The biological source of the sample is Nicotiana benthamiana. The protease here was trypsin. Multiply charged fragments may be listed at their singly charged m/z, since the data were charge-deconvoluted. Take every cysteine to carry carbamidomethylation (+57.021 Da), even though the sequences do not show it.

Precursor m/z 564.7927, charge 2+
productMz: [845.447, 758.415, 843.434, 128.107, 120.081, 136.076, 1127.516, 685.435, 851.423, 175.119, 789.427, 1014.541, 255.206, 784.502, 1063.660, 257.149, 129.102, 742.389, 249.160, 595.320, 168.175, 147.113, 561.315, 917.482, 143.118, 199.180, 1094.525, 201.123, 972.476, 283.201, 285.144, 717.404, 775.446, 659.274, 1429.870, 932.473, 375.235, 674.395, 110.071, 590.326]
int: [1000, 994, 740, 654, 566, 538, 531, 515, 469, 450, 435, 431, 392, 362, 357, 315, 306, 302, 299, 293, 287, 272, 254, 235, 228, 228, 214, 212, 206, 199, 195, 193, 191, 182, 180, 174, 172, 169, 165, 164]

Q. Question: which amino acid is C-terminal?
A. It is arginine (R).

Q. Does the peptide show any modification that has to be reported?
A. Modifications to report: none.

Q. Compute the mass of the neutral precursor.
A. The expression (m/z − 1.00728) × 2 evaluates to 1127.571 Da.

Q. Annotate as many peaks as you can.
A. {"y1": 175.12, "y3": 375.24, "y4": 561.32, "y5": 674.40, "y6": 789.43, "y7": 917.48, "y8": 1014.54}

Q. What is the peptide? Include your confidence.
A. NPQDLWSLR (prob. 99%)

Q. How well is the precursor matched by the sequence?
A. m/z calculated: 564.7935. Resulting error: -1.3 ppm.

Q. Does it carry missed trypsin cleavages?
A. Missed sites: 0.

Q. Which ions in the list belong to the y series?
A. y1, y3, y4, y5, y6, y7 and y8.